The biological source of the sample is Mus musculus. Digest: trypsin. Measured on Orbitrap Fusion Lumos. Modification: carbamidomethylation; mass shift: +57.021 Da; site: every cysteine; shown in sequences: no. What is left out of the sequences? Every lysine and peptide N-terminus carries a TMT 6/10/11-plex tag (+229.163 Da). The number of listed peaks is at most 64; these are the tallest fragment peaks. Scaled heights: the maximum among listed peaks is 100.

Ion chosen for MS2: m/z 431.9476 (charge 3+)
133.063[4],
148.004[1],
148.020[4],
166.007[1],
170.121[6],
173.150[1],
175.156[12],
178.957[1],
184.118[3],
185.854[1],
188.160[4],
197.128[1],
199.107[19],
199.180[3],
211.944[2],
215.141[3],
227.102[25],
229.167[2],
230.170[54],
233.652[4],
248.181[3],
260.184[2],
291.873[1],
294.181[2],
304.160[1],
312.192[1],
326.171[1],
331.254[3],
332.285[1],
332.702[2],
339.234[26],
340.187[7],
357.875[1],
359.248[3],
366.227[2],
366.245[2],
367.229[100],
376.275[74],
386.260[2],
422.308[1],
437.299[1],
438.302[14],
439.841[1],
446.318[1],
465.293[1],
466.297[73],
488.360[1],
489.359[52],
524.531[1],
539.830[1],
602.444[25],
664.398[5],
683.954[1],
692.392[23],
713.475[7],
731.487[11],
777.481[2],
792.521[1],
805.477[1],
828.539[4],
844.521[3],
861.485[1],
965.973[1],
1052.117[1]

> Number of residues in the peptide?
7 residues.

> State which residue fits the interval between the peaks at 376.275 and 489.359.
Observed difference: 113.084. Matching residue: leucine or isoleucine (L/I). Residue mass: 113.084.

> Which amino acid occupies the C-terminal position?
K, that is, lysine.

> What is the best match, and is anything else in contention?
HVPELIK (very strong, 99%)

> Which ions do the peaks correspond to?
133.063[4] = ?,
148.004[1] = ?,
148.020[4] = ?,
166.007[1] = ?,
170.121[6] = ?,
173.150[1] = ?,
175.156[12] = ?,
178.957[1] = ?,
184.118[3] = b1 2+,
185.854[1] = ?,
188.160[4] = ?,
197.128[1] = int VP,
199.107[19] = int PE-CO,
199.180[3] = ?,
211.944[2] = ?,
215.141[3] = ?,
227.102[25] = int PE,
229.167[2] = ?,
230.170[54] = intact tag,
233.652[4] = b2 2+,
248.181[3] = ?,
260.184[2] = ?,
291.873[1] = ?,
294.181[2] = ?,
304.160[1] = ?,
312.192[1] = ?,
326.171[1] = int VPE,
331.254[3] = ?,
332.285[1] = ?,
332.702[2] = ?,
339.234[26] = a1,
340.187[7] = int PEL,
357.875[1] = ?,
359.248[3] = y1-NH3,
366.227[2] = ?,
366.245[2] = y4 2+,
367.229[100] = b1,
376.275[74] = y1,
386.260[2] = ?,
422.308[1] = ?,
437.299[1] = ?,
438.302[14] = a2,
439.841[1] = ?,
446.318[1] = ?,
465.293[1] = ?,
466.297[73] = b2,
488.360[1] = ?,
489.359[52] = y2,
524.531[1] = ?,
539.830[1] = ?,
602.444[25] = y3,
664.398[5] = a4,
683.954[1] = ?,
692.392[23] = b4,
713.475[7] = y4-H2O,
731.487[11] = y4,
777.481[2] = a5,
792.521[1] = ?,
805.477[1] = b5,
828.539[4] = y5,
844.521[3] = ?,
861.485[1] = ?,
965.973[1] = ?,
1052.117[1] = ?

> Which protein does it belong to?
Leucine-rich PPR motif-containing protein, mitochondrial (Lrpprc, Q6PB66), residues 633 to 639.

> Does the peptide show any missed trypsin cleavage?
Missed sites: 0.

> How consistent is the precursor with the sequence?
Theoretical m/z 431.9480; mass error -1.0 ppm.